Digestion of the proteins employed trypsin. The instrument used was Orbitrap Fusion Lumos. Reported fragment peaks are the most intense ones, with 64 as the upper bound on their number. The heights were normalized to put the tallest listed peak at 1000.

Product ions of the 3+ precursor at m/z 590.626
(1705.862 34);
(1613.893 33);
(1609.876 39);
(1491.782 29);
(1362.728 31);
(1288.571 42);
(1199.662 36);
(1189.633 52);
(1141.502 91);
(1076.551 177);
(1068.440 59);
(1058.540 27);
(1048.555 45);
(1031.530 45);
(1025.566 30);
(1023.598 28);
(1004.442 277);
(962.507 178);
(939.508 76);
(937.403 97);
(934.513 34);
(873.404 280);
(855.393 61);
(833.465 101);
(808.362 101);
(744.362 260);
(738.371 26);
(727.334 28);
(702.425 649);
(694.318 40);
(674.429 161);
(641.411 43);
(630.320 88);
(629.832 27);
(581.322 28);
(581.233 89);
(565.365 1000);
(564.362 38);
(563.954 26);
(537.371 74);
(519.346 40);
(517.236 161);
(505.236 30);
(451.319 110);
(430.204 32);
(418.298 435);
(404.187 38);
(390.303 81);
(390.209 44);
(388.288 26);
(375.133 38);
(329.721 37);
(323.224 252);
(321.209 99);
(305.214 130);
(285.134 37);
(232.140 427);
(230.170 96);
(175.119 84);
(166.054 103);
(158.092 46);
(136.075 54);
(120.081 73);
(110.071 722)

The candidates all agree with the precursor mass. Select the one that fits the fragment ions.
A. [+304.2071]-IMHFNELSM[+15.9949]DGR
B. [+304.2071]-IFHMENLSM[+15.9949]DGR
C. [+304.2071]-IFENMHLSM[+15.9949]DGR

B, [+304.2071]-IFHMENLSM[+15.9949]DGR.

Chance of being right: 99%
Explained peaks:
565.365 → b2
110.071 → imm. H
702.425 → b3
418.298 → b1
232.140 → y2
873.404 → y8-64
1004.442 → y9-64
744.362 → y7-64
962.507 → b5
1076.551 → b6
517.236 → y5-64
674.429 → a3
305.214 → cleaved tag
833.465 → b4
808.362 → y7
937.403 → y8
1141.502 → y10-64
581.233 → y5
630.320 → b8-17^2
175.119 → y1
390.303 → a1
537.371 → a2
120.081 → imm. F
1068.440 → y9
1189.633 → b7
158.092 → y1-17
1048.555 → a6
1288.571 → y11-64
694.318 → y6
375.133 → MEN internal
285.134 → FH internal
934.513 → a5
430.204 → y4-64
1058.540 → b6-18
629.832 → b8-18^2